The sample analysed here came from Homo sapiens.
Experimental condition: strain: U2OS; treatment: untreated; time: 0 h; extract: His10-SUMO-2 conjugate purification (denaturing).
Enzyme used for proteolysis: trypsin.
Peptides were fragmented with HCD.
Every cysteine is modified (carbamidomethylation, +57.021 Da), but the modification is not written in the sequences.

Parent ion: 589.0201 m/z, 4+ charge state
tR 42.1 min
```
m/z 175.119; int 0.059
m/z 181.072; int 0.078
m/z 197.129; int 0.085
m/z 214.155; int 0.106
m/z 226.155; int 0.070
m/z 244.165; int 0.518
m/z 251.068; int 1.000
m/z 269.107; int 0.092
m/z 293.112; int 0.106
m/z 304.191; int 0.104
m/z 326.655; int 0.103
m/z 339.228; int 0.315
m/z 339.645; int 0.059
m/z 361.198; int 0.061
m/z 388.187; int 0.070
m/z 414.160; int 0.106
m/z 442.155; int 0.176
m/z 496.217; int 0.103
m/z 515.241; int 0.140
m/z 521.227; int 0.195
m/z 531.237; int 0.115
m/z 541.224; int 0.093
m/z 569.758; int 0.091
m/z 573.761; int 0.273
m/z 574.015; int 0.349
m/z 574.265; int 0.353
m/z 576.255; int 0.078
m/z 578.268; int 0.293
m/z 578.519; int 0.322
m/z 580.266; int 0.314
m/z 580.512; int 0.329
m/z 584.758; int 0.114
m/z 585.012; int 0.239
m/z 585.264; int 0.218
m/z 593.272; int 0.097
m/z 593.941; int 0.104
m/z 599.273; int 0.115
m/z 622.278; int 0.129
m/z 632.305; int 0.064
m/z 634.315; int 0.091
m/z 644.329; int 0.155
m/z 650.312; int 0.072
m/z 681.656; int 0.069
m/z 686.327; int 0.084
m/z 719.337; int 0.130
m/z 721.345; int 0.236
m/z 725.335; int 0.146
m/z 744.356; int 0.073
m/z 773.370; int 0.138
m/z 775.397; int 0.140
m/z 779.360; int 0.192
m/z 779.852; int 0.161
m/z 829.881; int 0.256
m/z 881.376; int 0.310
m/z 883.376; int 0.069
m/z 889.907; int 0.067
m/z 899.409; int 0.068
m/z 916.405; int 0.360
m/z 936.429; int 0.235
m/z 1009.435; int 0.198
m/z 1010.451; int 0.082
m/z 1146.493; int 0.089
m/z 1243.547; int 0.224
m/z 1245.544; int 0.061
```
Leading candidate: (+43.01)-HMFVHTGEKPHQCSICWR
Confidence in the match: 99%
Modified residues: carbamylation on the N-terminus
Calculated monoisotopic mass: 2352.0463 Da
Precursor error: +2.1 ppm
Matched intensity: 30%
Protein: Zinc finger and BTB domain-containing protein 20 (ZBTB20, Q9HC78)
Protein positions: 596-613
Species: Homo sapiens
Precursor neutral mass: 2352.051 Da
Order not fixed by the main ion series: M2-F3, G7-E8
Explained peaks:
y_1	175.119
b_1	181.072
y_2	361.198
y_7-H2O(2+)	496.217
MFVH internal	515.241
y_3	521.227
precursor-NH3(4+)	584.758
precursor-NH3(4+) 13C	585.012
precursor-NH3(4+) 13C2	585.264
y_14(3+)	599.273
y_9(2+)	622.278
y_15(3+)	632.305
y_4	634.315
y_10(2+)	686.327
y_5	721.345
y_12(2+)	779.360
y_13(2+)	829.881
y_6	881.376
y_14-NH3(2+)	889.907
y_7	1009.435
y_8	1146.493
y_9	1243.547